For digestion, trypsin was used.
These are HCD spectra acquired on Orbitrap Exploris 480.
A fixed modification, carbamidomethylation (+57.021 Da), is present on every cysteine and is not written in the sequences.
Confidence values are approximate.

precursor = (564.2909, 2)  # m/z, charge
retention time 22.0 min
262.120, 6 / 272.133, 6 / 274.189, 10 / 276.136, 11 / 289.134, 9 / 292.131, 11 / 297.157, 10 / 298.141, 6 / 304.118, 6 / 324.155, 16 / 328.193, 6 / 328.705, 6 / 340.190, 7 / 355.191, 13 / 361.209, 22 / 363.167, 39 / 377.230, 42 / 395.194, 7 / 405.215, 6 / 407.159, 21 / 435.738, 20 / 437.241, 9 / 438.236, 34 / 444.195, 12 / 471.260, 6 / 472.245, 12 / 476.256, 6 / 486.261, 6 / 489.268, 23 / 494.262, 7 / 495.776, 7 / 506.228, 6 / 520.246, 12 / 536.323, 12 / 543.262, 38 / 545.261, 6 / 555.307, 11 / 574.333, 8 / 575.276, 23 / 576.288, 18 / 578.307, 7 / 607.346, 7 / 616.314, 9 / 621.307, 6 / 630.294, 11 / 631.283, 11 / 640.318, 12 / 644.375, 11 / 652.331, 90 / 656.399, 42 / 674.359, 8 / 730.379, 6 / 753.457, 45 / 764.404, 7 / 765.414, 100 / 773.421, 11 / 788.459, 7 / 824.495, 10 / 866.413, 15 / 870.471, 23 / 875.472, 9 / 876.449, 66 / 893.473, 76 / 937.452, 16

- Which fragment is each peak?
  361.209 [y3 +DVK]; 489.268 [y4 +Q]; 652.331 [y5 +Y]; 765.414 [y6 +L]; 893.473 [y7 +Q]; 363.167 [b3 +SFQ]; 476.256 [b4 +L]; 471.260 [y4-H2O]; 472.245 [y4-NH3]; 875.472 [y7-H2O]; 876.449 [y7-NH3]; 438.236 [y7-H2O^2]; 621.307 [b5-H2O]; 276.136 [int. FQ]; 292.131 [int. YQ]; 405.215 [int. QLY]; 407.159 [int. YQD]; 506.228 [int. YQDV]

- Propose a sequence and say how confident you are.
  1) SFQLYQDVK: 99%

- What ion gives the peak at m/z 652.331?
  At m/z 652.331 the ion is y5, which denotes the last 5 residues (YQDVK), charge 1+.

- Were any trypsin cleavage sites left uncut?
  No missed sites.

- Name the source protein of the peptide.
  Uncharacterized protein (MXAN_2454, Q1D9J9), residues 65 to 73.